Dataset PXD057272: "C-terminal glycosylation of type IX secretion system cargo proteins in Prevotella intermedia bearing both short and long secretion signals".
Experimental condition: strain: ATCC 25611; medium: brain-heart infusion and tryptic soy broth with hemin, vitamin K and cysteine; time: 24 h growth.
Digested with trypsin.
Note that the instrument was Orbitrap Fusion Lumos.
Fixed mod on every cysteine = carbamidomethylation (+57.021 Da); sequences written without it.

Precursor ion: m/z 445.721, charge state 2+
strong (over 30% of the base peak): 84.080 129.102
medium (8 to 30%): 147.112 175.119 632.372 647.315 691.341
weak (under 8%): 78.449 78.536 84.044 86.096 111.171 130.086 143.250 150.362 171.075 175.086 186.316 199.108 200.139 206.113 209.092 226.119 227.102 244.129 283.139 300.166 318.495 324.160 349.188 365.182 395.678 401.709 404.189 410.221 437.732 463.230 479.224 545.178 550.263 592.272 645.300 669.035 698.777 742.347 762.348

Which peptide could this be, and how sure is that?
* KDPANW[Dioxidation]K (0.90)

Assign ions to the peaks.
129.10 (y1-H2O) | 84.08 (imm. K-NH3) | 647.32 (y5) | 147.11 (y1) | 244.13 (b2) | 479.22 (y3) | 227.10 (b2-NH3) | 130.09 (y1-NH3) | 365.18 (y2) | 283.14 (internal PAN) | 226.12 (b2-H2O) | 324.16 (y5 2+) | 550.26 (y4) | 762.35 (y6)